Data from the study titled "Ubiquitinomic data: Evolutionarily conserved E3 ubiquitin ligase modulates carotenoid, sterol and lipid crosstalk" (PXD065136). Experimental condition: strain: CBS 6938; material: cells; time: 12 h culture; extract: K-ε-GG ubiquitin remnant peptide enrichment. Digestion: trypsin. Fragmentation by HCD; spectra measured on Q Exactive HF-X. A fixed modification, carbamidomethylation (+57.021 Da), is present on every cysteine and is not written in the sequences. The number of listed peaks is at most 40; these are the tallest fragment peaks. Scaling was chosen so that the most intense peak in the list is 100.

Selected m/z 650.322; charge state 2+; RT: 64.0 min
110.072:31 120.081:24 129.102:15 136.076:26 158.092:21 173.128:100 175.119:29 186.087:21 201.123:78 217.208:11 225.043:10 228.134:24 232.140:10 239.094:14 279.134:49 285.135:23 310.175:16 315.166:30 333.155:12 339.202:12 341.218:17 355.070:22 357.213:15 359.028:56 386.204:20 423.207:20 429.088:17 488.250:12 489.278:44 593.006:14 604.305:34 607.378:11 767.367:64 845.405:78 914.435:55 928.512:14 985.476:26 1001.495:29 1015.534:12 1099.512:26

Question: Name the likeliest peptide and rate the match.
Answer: SLNAFYDSGAVR - 99%

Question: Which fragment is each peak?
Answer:
| m/z | ion |
|---|---|
| 173.128 | a2 |
| 201.123 | b2 |
| 767.367 | y7 |
| 914.435 | y8 |
| 489.278 | y5 |
| 604.305 | y6 |
| 315.166 | b3 |
| 175.119 | y1 |
| 136.076 | immonium Y |
| 985.476 | y9 |
| 1099.512 | y10 |
| 120.081 | immonium F |
| 228.134 | int. LN |
| 186.087 | int. NA |
| 158.092 | y1-NH3 |
| 386.204 | b4 |
| 333.155 | int. NAF |

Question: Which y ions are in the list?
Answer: y1, y5, y6, y7, y8, y9 and y10.

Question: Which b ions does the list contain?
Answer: b2, b3 and b4.

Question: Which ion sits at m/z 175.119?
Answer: mz=175.119; ion=y1; description=the last residue (R), charge 1+